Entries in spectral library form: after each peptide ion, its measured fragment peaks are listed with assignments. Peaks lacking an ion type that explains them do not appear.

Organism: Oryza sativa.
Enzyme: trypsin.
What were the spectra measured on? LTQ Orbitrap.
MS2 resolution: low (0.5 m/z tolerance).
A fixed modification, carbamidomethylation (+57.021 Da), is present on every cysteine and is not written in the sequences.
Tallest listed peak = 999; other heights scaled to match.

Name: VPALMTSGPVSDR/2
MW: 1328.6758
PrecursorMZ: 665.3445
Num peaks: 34
268.06 55 b3
353.19 115 a4
377.27 107 y3
381.22 117 b4
484.41 49 a5
512.27 149 b5
513.44 34 b5 13C
573.34 224 y5
574.47 35 y5 13C
595.31 88 b6-H2O
606.88 101 y12-H2O²⁺
616.03 624 y12²⁺
630.35 562 y6
631.44 97 y6 13C
656.29 183 precursor-H2O²⁺
700.45 21 b7
717.43 557 y7
718.45 96 y7 13C
739.34 54 b8-H2O
757.45 41 b8
800.31 27 y8-H2O
818.43 999 y8
819.51 166 y8 13C
931.57 79 y9-H2O
932.57 23 y9-H2O 13C
949.44 831 y9
950.49 122 y9 13C
953.42 88 b10
1062.54 215 y10
1063.60 63 y10 13C
1115.59 28 y11-H2O
1133.56 185 y11
1134.54 46 y11 13C
1155.47 47 b12
Conf.: firm, 99%

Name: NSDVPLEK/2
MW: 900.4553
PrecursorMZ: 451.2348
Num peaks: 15
174.05 24 a2
185.08 19 b2-NH3
202.10 90 b2
317.20 25 b3
394.31 35 y7²⁺
399.27 37 b4-NH3
416.14 68 b4
442.43 999 precursor-H2O²⁺
486.28 160 y4
487.35 11 y4 13C
585.32 74 y5
586.29 11 y5 13C
700.37 271 y6
701.51 34 y6 13C
787.37 36 y7
Conf.: firm, 99%